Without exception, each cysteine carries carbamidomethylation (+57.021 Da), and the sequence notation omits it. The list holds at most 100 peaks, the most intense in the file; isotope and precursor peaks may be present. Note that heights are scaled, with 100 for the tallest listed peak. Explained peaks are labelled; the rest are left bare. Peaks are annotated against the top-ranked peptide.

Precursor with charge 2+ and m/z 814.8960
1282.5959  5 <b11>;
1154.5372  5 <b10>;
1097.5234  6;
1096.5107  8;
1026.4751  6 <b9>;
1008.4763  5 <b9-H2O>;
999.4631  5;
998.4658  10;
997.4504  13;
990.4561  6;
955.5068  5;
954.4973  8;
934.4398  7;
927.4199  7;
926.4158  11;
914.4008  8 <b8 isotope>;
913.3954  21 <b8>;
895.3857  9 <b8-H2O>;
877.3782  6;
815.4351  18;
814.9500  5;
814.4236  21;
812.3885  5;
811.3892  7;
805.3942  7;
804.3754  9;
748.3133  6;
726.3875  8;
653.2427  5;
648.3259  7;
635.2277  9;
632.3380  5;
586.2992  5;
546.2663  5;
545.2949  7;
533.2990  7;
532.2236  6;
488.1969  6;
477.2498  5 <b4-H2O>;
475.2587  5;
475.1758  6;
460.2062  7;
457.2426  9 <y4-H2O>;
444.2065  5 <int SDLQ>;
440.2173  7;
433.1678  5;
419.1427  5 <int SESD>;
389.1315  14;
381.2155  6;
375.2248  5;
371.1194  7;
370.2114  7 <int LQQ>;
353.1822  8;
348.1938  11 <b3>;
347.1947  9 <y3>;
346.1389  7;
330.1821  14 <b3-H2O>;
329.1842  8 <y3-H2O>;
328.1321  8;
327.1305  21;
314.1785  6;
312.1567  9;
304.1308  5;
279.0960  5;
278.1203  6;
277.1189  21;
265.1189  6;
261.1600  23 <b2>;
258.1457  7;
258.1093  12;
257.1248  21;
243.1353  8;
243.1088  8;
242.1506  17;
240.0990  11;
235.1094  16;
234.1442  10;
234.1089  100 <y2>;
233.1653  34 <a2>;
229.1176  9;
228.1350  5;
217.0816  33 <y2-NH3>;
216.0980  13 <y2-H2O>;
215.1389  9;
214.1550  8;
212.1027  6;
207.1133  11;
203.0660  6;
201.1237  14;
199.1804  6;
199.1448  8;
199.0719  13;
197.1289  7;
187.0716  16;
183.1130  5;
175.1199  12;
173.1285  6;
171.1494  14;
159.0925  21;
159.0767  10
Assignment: LFSFSESDLQQLSQ
How sure: 99%
Mods: none
Molecular formula: C72H109N17O26
Backbone bonds with an ion: 7 of 13
Neutral mass: 1627.777 Da
Specificity: one end was not made by the enzyme

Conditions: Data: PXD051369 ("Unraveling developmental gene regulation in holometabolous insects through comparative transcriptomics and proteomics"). The sample originates from Bombyx mori. Digestion was done with trypsin. Spectra from Orbitrap Exploris 480, fragmentation method HCD.